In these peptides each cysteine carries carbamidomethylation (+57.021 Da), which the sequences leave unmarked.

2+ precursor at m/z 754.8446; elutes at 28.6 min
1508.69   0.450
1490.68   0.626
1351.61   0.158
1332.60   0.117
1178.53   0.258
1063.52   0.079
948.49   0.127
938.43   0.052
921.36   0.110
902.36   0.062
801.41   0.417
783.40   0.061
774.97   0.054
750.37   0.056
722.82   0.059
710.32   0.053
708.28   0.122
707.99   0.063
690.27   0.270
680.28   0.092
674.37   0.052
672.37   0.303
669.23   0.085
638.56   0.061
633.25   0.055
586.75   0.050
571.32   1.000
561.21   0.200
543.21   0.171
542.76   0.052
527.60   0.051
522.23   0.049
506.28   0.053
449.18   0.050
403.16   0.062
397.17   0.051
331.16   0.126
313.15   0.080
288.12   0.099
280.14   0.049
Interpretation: SATADDFETPIDAR (90%)
Modifications: none
Calculated mass: 1507.6791 Da
Intensity explained: 63%
Bonds covered: 6 of 13
Measured neutral mass: 1507.675 Da
Order not fixed by the main ion series: S1-A4, P10-R14
Marked peaks: b4-H2O 313.15, b4 331.16, b6-H2O 543.21, b6 561.21, y5 571.32, y6 672.37, b7-H2O 690.27, b7 708.28, y7-H2O 783.40, y7 801.41, y8 948.49, y9 1063.52, y10 1178.53, y12-H2O 1332.60, precursor 1508.69

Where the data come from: The sample analysed here came from Caulobacter vibrioides NA1000. Sample conditions: strain: NA1000; medium: PYE. Cleaved with trypsin. Acquisition was done on timsTOF Pro.